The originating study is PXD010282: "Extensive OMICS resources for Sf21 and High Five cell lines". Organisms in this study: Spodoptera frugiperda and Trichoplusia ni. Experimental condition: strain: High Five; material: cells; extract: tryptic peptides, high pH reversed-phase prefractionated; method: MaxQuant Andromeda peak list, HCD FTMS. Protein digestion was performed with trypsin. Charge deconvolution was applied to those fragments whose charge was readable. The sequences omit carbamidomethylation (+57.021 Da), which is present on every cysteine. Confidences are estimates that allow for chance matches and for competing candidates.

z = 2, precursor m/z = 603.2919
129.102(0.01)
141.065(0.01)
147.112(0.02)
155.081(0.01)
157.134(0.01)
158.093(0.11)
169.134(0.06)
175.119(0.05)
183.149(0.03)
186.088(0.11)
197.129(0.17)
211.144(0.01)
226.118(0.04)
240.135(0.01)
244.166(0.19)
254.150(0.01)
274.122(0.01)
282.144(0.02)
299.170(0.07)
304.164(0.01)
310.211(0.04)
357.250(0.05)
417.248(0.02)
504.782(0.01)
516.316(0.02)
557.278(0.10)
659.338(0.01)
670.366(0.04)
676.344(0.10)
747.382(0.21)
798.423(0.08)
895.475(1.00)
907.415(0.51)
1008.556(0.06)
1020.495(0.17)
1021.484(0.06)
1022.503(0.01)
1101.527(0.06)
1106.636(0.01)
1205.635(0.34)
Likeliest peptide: NALCACVLER [99%]
PTMs: only the fixed ones
Elemental formula: C48H84N16O16S2
Calculated monoisotopic mass: 1204.5693 Da
Precursor error: -0.0 ppm
Matched intensity: 36%
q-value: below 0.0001
Measured neutral mass: 1204.569 Da
Marked peaks: 158.093 -> a2, 175.119 -> y1, 186.088 -> b2, 282.144 -> b3-NH3, 299.170 -> b3, 304.164 -> y2, 417.248 -> y3, 516.316 -> y4, 676.344 -> y5, 747.382 -> y6, 907.415 -> y7, 1020.495 -> y8